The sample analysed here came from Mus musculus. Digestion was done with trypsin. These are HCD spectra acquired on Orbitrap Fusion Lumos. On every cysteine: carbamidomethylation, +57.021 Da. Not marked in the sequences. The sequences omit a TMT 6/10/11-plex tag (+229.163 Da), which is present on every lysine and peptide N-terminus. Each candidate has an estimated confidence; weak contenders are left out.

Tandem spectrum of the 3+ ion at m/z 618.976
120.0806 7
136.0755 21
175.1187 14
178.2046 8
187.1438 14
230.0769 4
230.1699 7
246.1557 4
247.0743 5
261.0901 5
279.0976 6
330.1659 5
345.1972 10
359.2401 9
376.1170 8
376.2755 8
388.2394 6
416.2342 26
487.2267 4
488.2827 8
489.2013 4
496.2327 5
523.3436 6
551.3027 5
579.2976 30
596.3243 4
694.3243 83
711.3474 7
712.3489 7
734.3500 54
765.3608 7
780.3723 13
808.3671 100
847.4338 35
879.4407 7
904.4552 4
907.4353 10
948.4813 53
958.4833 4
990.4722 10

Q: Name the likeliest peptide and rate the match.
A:
  DAYDNVTLDMELAR (firm)

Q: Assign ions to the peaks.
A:
808.3671 → b5
694.3243 → b4
734.3500 → y6
948.4813 → y8
847.4338 → y7
579.2976 → b3
416.2342 → b2
136.0755 → immonium Y
175.1187 → y1
780.3723 → a5
907.4353 → b6
990.4722 → b7-H2O
345.1972 → b1
359.2401 → y3
488.2827 → y4
376.1170 → int. DME
230.1699 → tag ion
879.4407 → a6
279.0976 → int. YD
388.2394 → a2
261.0901 → int. ME
551.3027 → a3
330.1659 → int. TLD
247.0743 → int. DM
246.1557 → y2
489.2013 → int. LDME
230.0769 → int. DN

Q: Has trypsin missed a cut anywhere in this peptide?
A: Zero missed sites.

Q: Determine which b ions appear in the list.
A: b1, b2, b3, b4, b5 and b6.